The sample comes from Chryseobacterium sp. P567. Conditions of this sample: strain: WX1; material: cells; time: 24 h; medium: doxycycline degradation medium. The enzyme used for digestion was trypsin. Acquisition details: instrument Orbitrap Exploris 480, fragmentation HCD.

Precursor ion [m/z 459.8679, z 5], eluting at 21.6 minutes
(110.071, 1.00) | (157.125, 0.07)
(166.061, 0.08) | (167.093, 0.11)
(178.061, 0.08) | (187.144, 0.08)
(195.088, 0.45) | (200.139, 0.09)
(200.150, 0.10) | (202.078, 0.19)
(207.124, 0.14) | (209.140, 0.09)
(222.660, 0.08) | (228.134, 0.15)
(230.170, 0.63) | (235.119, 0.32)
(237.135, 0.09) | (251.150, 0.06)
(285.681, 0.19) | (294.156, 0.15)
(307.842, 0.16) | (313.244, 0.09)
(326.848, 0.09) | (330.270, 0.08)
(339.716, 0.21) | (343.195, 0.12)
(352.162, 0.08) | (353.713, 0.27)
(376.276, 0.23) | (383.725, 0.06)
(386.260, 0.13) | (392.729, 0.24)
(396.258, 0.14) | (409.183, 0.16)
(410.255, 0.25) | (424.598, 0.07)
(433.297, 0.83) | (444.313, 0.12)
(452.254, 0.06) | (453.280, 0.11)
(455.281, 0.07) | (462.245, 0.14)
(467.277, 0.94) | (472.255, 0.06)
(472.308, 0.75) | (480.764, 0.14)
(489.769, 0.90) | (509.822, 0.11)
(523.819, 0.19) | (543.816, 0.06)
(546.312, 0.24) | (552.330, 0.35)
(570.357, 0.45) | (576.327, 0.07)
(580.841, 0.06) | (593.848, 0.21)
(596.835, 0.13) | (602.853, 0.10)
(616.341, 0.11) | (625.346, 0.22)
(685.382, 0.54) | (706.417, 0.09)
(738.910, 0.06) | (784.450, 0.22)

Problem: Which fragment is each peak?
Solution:
376.276: y1 +K(+229.16)
433.297: y2 +G
570.357: y3 +H
285.681: y3^2
685.382: y4 +D
343.195: y4^2
784.450: y5 +V
392.729: y5^2
307.842: y6^3 +H
489.769: y7^2 +G
326.848: y7^3
546.312: y8^2 +I
596.835: y9^2 +T
625.346: y10^2 +G
738.910: y12^2 +NI
576.327: y14^3 +HL
472.308: b2 +NK(+229.16)
706.417: b4 +PH
353.713: b4^2
410.255: b5^2 +L
467.277: b6^2 +N
523.819: b7^2 +I
552.330: b8^2 +G
602.853: b9^2 +T
383.725: y5-H2O^2
452.254: y6-H2O^2
480.764: y7-H2O^2
616.341: y10-H2O^2
455.281: b2-NH3
543.816: b8-NH3^2
593.848: b9-H2O^2
444.313: a2
167.093: internal GH-CO
195.088: internal GH
200.139: internal LN-CO
207.124: internal PH-CO
209.140: internal HV-CO
228.134: internal LN
235.119: internal PH
237.135: internal HV
251.150: internal HL
294.156: internal GHV
352.162: internal HVD
409.183: internal GHVD
462.245: internal PHLN
110.071: imm(H)
230.170: whole tag

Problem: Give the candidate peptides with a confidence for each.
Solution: NK(+229.16)PHLNIGTIGHVDHGK(+229.16) [0.99]

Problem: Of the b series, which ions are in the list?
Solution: b2, b4, b5, b6, b7, b8 and b9.

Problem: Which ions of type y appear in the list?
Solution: y1, y2, y3, y4, y5, y6, y7, y8, y9, y10, y12 and y14.